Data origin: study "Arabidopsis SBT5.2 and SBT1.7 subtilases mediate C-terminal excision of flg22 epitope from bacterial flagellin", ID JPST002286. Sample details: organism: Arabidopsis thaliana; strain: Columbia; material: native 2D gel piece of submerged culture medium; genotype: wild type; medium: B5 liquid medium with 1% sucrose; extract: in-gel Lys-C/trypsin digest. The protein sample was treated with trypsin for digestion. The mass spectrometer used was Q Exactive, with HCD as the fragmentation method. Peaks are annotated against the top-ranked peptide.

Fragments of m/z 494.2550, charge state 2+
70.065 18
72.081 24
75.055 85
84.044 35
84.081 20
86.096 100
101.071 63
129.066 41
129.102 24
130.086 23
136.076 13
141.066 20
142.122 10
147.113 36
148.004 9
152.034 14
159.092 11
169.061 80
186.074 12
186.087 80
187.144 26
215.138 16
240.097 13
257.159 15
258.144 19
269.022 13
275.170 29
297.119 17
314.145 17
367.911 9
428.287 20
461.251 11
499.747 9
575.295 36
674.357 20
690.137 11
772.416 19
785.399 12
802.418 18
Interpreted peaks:
ion	m/z
y_1+ +K	147.113
y_2+ +Q	275.170
y_3+ +W	461.251
y_4+ +N	575.295
y_5+ +V	674.357
y_6+ +Q	802.418
b_2+ +GQ	186.087
b_3+ +Q	314.145
y_1-H2O+	129.102
y_1-NH3+	130.086
y_2-H2O+	257.159
y_2-NH3+	258.144
y_6-NH3+	785.399
b_2-NH3+	169.061
b_3-NH3+	297.119
immonium V	72.081
immonium Q-NH3	84.044
immonium K-NH3	84.081
immonium Q	101.071
immonium W	159.092
Assignment: GQQVNWQK (confidence 0.99)
PTMs: none
Formula: C43H66N14O13
Monoisotopic mass: 986.4934 Da
Measured neutral mass: 986.495 Da
Order not shown by the fragments: G1-Q2